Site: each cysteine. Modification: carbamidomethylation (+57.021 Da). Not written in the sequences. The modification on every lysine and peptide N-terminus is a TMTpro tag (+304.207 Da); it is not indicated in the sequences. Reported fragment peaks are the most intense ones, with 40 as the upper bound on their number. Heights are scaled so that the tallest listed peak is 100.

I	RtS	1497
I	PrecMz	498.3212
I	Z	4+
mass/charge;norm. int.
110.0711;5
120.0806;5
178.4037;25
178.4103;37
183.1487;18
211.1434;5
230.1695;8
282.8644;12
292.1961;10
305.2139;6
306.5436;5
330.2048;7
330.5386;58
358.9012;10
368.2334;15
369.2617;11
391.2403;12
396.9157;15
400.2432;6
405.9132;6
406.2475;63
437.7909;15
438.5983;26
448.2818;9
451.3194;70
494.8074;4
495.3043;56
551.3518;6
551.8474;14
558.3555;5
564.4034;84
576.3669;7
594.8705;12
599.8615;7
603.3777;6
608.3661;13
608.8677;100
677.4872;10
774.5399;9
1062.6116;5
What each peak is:
y1	451.3194
y2	564.4034
y3	677.4872
y4	774.5399
b1^2	369.2617
b2^2	437.7909
b2^3	292.1961
b3^2	495.3043
b3^3	330.5386
b4^2	551.8474
b4^3	368.2334
b5^2	608.8677
b5^3	406.2475
b6^3	438.5983
b5-H2O^2	599.8615
internal PL-CO	183.1487
internal PL	211.1434
imm(H)	110.0711
cleaved tag	305.2139
Proposed peptide: KHDLNPLIK
P(correct): 0.99
Modified residues: only the fixed ones; Formula: C73[13C]21H159N17[15N]6O22; Calculated mass: 1989.2557 Da; Backbone bonds with an ion: 8 of 8; Source protein: Cation-independent mannose-6-phosphate receptor (IGF2R, P11717); Residues: 183-191; Taxon: Homo sapiens; Measured neutral mass: 1989.256 Da; Order not shown by the fragments: none

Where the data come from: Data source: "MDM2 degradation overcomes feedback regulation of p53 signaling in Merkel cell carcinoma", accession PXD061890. This one is from Homo sapiens. The peptides come from proteins digested with trypsin. The fragmentation method was HCD, and the measurements were made on Orbitrap Fusion Lumos.